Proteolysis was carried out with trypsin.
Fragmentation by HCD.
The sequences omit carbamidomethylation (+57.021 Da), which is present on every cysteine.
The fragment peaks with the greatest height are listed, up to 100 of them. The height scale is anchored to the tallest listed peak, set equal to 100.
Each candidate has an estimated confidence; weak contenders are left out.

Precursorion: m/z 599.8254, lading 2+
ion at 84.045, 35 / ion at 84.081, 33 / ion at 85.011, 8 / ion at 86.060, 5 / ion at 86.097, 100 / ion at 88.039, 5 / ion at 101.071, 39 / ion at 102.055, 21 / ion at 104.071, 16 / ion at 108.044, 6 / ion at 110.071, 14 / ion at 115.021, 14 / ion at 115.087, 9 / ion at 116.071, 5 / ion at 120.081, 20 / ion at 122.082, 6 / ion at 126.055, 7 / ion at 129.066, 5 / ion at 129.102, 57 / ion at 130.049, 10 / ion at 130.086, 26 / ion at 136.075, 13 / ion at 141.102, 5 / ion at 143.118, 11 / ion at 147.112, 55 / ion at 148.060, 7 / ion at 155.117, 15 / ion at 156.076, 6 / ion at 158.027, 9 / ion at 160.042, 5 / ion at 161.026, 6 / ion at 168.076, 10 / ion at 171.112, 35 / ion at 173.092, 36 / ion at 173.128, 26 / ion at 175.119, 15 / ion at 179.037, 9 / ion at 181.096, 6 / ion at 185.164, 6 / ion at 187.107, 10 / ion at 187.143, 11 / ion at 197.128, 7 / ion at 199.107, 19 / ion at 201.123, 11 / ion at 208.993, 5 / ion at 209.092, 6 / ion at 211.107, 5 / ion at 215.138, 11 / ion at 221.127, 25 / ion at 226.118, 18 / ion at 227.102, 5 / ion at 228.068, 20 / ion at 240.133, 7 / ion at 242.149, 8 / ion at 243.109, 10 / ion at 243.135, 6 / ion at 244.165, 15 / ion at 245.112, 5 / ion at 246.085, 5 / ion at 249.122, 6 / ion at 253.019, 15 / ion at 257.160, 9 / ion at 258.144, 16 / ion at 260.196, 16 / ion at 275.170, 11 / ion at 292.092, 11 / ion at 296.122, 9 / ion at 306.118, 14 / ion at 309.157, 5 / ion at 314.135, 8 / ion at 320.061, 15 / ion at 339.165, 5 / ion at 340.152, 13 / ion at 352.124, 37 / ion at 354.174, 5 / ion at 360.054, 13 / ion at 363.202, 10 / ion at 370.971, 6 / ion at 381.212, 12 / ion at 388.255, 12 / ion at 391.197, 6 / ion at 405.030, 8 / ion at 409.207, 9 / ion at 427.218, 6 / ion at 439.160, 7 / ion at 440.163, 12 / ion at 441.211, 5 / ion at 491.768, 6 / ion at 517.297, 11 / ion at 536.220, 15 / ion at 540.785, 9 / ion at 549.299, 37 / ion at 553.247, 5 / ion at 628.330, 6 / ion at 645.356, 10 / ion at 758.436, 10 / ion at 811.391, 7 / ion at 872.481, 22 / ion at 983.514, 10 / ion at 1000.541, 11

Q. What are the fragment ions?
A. imm E-H2O (84.045) | imm K-NH3 (84.081) | imm L/I (86.097) | imm Q (101.071) | imm E (102.055) | y1-H2O (129.102) | y1-NH3 (130.086) | y1 (147.112) | a2 (171.112) | b2-H2O (181.096) | b2 (199.107) | y2-H2O (257.160) | y2-NH3 (258.144) | y2 (275.170) | b3-H2O (309.157) | y3 (388.255) | b4 (441.211) | y8-H2O^2+ (491.768) | y4 (517.297) | y9-NH3^2+ (540.785) | y9^2+ (549.299) | y5-NH3 (628.330) | y5 (645.356) | y6 (758.436) | b7 (811.391) | y7 (872.481) | y8-NH3 (983.514) | y8 (1000.541)

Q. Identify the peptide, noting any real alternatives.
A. TPQNLQELQK - very strong, 99%

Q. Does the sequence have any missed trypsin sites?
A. It has none.

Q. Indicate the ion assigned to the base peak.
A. m/z 86.097 is labelled imm L/I, which refers to the immonium ion of leucine or isoleucine.

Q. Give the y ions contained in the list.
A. y1, y2, y3, y4, y5, y6, y7, y8 and y9.